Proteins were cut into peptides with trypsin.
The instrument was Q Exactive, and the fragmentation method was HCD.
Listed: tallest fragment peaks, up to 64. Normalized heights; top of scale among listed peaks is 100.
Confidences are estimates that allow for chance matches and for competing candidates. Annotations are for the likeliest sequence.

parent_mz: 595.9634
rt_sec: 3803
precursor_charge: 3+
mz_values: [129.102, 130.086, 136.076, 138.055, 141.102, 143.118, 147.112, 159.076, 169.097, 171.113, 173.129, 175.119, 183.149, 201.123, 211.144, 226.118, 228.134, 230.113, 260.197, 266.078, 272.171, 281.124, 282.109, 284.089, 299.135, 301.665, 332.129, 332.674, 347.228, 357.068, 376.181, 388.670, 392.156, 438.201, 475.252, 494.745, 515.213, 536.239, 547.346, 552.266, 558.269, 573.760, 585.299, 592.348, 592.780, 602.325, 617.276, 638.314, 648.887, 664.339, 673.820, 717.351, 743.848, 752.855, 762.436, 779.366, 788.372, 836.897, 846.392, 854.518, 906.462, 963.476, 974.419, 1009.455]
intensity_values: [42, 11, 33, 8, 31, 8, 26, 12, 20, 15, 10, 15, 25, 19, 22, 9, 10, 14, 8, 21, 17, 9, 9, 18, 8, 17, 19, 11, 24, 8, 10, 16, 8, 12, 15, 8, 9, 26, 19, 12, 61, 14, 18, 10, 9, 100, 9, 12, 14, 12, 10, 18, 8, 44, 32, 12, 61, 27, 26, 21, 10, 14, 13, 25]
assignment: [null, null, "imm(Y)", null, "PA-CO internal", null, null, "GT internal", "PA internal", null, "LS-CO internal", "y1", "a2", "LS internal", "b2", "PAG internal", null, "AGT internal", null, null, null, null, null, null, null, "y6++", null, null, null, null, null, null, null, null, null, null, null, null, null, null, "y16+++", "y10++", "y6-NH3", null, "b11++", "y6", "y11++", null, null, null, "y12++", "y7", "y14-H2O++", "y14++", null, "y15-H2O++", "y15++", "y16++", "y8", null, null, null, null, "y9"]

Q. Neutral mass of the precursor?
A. It is 1784.868 Da, since (m/z − 1.00728) × 3 gives that value.

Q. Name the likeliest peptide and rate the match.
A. LPAGTLSHYEDPTATGR - firm, 99%